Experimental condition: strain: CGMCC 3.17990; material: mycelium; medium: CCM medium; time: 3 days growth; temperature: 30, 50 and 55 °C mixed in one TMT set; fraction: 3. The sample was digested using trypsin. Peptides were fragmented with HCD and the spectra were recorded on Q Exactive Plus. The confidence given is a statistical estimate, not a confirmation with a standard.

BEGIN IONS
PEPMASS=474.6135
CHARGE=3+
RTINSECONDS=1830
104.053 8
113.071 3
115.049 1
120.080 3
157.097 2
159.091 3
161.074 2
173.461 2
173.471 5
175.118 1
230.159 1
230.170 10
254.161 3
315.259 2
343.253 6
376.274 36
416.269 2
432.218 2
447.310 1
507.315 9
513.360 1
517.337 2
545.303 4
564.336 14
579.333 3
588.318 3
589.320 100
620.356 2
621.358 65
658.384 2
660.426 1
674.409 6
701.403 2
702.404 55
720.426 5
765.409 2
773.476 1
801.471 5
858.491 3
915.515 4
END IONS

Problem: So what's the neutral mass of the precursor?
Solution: The expression (m/z − 1.00728) × 3 evaluates to 1420.819 Da.

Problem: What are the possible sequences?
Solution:
1. [TMT6plex]-IMDIVGGMK[TMT6plex] [0.99]

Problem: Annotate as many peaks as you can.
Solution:
- 104.053: imm(M)
- 115.049: GG internal
- 157.097: VG internal
- 230.170: cleaved tag
- 254.161: y2^2
- 315.259: a1
- 343.253: b1
- 376.274: y1
- 507.315: y2
- 564.336: y3
- 589.320: b3
- 621.358: y4
- 674.409: a4
- 702.404: b4
- 720.426: y5
- 773.476: a5
- 801.471: b5
- 858.491: b6
- 915.515: b7

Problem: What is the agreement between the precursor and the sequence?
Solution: Calc. m/z 474.6135, error -0.1 ppm.

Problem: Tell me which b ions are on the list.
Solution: b1, b3, b4, b5, b6 and b7.